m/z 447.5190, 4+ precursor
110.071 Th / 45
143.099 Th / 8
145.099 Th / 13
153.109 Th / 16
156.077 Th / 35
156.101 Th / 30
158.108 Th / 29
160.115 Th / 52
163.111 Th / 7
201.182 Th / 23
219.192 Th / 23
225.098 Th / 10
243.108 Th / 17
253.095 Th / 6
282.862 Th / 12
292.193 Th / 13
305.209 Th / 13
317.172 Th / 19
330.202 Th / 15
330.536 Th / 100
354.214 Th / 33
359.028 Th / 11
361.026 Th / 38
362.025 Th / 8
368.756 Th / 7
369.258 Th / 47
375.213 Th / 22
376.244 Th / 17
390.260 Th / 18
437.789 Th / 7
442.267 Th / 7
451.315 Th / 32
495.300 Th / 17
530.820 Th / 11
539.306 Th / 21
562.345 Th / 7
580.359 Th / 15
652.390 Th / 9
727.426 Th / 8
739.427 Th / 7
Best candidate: [iTRAQ8plex]-K[iTRAQ8plex]HDAFEK[iTRAQ8plex]
ID confidence: very high, 99%
Mods: an iTRAQ 8-plex tag on the N-terminus, an iTRAQ 8-plex tag on K1 and an iTRAQ 8-plex tag on K7
Elemental formula: C60[13C]21H131N20[15N]3O21
Calculated mass: 1786.0505 Da
Measured neutral mass: 1786.047 Da
Peaks accounted for: b3^3+ 330.536, b1^2+ 369.258, immonium H 110.071, b4^3+ 354.214, y1 451.315, b3^2+ 495.300, y2 580.359, whole tag 305.209, b2^3+ 292.193, b4^2+ 530.820, y3 727.426, y2-H2O 562.345, b2^2+ 437.789

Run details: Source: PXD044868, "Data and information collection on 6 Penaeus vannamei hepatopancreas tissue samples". Material from Penaeus vannamei was analysed. The sample: material: hepatopancreas; treatment: white spot syndrome virus infection; time: 12 h post infection. Digest: trypsin. Instrument of acquisition: Q Exactive HF.